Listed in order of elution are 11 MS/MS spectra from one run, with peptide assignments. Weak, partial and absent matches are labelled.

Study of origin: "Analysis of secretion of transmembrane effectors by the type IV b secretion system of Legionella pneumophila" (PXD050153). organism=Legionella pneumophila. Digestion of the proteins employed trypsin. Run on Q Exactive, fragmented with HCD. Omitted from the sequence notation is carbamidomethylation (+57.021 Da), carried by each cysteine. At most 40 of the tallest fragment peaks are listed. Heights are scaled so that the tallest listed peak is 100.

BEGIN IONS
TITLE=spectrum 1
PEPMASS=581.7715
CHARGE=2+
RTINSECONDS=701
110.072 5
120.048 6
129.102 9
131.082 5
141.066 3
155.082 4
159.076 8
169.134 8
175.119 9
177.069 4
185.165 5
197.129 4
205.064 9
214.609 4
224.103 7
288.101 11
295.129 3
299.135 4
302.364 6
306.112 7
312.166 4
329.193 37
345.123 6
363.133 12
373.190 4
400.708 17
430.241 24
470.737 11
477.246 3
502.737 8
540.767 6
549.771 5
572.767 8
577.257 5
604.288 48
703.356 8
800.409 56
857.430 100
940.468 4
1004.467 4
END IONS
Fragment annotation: nothing assigned
Possible identities: no peptide assigned

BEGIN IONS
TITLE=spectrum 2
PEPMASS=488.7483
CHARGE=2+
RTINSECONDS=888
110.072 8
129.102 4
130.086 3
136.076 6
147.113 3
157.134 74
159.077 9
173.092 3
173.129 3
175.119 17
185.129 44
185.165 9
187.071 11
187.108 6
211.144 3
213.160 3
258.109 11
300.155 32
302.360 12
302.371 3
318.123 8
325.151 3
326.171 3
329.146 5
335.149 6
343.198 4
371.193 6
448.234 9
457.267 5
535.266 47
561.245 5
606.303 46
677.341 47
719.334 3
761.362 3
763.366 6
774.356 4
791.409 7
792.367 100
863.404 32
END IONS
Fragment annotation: nothing assigned
Possible identities: not identified

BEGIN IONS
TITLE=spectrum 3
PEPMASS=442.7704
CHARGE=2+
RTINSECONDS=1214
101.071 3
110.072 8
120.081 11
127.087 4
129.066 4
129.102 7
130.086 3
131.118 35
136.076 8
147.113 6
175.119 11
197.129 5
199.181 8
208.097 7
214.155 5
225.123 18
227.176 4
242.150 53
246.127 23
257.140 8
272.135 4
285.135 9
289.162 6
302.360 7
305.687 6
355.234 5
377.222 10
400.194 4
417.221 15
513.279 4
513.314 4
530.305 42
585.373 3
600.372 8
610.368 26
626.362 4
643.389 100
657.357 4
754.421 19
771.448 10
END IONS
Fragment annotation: 175.119 = y1, 289.162 = y2, 417.221 = y3, 530.305 = y4, 643.389 = y5, 771.448 = y6, 242.150 = b2, 355.234 = b3, 272.135 = y2-NH3, 400.194 = y3-NH3, 513.279 = y4-NH3, 257.140 = y4-NH3²⁺, 626.362 = y5-NH3, 754.421 = y6-NH3, 225.123 = b2-NH3, 214.155 = a2, 199.181 = IL-CO internal, 227.176 = IL internal, 101.071 = immonium Q
Possible identities:
1. LQILQNR | 0.99
Protein: tRNA-2-methylthio-N(6)-dimethylallyladenosine synthase (miaB, Q5ZVV6)
Protein positions: 362-368
Organism: Legionella pneumophila
Order not fixed by the main ion series: none

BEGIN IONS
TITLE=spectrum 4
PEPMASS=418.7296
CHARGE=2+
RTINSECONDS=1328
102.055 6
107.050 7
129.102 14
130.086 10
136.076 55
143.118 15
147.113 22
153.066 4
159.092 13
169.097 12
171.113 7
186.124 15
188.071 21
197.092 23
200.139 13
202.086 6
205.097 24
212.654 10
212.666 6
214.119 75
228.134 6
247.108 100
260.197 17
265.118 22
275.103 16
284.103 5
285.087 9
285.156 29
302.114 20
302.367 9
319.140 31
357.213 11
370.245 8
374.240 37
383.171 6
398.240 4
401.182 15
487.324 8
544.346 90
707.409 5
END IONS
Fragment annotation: 147.113 = y1, 260.197 = y2, 374.240 = y3, 487.324 = y4, 544.346 = y5, 707.409 = y6, 129.102 = y1-H2O, 130.086 = y1-NH3, 357.213 = y3-NH3, 275.103 = b2-H2O, 102.055 = a1, 265.118 = a2, 285.156 = GLN internal, 398.240 = GLNI internal, 136.076 = immonium Y
Possible identities:
1. EYGLNIK | 0.98
Order not fixed by the main ion series: none

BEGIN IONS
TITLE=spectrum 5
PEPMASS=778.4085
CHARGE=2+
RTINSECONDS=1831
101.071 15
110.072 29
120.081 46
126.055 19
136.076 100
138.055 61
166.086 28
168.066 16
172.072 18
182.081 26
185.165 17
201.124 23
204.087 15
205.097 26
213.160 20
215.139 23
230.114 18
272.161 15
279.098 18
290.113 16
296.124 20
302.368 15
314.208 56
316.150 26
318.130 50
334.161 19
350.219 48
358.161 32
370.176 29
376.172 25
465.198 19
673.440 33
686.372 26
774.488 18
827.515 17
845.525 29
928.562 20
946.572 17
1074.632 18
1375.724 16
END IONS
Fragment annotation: nothing assigned
Possible identities: unknown

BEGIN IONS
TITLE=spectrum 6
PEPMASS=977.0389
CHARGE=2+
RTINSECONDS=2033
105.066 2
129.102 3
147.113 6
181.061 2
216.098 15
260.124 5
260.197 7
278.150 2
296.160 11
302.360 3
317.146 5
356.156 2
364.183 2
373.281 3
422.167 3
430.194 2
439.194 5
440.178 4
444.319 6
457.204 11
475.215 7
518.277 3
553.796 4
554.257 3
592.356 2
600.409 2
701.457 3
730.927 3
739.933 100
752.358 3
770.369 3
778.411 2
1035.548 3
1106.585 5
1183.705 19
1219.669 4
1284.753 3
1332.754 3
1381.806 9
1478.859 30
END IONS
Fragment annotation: nothing assigned
Possible identities: no confident match

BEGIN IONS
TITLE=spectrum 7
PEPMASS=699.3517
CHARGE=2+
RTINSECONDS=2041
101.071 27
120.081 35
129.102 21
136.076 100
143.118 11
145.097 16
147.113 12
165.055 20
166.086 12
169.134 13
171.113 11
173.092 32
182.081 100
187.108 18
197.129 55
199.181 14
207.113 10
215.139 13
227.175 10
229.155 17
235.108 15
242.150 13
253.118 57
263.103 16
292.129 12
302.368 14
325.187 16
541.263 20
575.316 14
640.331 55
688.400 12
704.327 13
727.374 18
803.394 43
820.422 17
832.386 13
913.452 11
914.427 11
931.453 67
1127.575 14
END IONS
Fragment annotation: nothing assigned
Possible identities: unassigned

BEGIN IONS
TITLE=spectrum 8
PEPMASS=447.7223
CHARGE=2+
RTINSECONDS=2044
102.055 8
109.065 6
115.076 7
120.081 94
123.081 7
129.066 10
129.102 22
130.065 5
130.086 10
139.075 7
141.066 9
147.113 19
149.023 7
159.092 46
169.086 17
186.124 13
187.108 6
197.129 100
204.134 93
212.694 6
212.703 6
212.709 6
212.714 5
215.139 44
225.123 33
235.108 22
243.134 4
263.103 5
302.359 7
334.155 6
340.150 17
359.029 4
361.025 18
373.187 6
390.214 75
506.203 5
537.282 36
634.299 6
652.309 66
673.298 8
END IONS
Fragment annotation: nothing assigned
Possible identities: none found

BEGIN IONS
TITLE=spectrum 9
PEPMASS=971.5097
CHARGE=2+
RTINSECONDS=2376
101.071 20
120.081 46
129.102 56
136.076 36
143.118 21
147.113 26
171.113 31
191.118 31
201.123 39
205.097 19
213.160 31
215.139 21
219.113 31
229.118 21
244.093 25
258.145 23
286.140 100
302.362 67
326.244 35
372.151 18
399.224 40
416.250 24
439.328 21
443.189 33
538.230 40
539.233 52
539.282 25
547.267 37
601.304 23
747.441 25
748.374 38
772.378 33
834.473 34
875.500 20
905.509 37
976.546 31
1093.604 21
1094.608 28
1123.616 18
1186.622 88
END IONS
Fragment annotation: 547.267 = y4, 772.378 = y6, 213.160 = b2, 326.244 = b3, 439.328 = b4, 101.071 = immonium Q
Possible identities:
1. VILLLNEVEM[Oxidation]PQPQM[Oxidation]R | 0.40

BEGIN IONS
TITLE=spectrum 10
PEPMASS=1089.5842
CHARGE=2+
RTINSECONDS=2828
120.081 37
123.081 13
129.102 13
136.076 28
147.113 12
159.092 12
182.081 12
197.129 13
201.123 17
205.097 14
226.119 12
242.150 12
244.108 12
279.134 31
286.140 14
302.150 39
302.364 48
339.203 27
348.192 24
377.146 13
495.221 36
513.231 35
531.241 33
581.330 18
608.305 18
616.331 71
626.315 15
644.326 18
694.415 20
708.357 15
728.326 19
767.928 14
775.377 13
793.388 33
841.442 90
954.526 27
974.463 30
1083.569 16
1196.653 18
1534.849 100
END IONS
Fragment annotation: 147.113 = y1, 616.331 = y6, 841.442 = y8, 954.526 = y9, 1083.569 = y10, 1196.653 = y11, 1534.849 = y14, 767.928 = y14²⁺, 286.140 = b3, 531.241 = b6, 644.326 = b7, 129.102 = y1-H2O, 513.231 = b6-H2O, 626.315 = b7-H2O, 201.123 = IS internal, 226.119 = PQ internal, 242.150 = LQ internal, 339.203 = PLQ internal, 495.221 = PQPDG internal, 581.330 = PLQLE internal, 694.415 = PLQLEL internal
Possible identities:
1. DGISTGIPLQLELPQPDGTVK | 0.90
Protein: Peptidase M12B domain-containing protein (JBJ86_13460, A0AAN5T1S5)
Protein positions: 80-100
Organism: Legionella pneumophila
Order not fixed by the main ion series: D1-I3, S4-G6, P8-Q10, P14-Q15, P16-V20

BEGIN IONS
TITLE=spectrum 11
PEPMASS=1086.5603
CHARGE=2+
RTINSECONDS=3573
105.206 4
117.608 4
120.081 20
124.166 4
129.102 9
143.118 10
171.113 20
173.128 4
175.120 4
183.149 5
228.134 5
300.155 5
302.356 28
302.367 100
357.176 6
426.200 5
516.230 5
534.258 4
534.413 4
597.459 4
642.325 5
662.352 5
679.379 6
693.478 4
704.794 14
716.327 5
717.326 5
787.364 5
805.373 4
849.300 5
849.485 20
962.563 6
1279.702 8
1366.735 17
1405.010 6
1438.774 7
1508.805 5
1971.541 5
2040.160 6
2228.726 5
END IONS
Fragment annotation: nothing assigned
Possible identities: no reliable match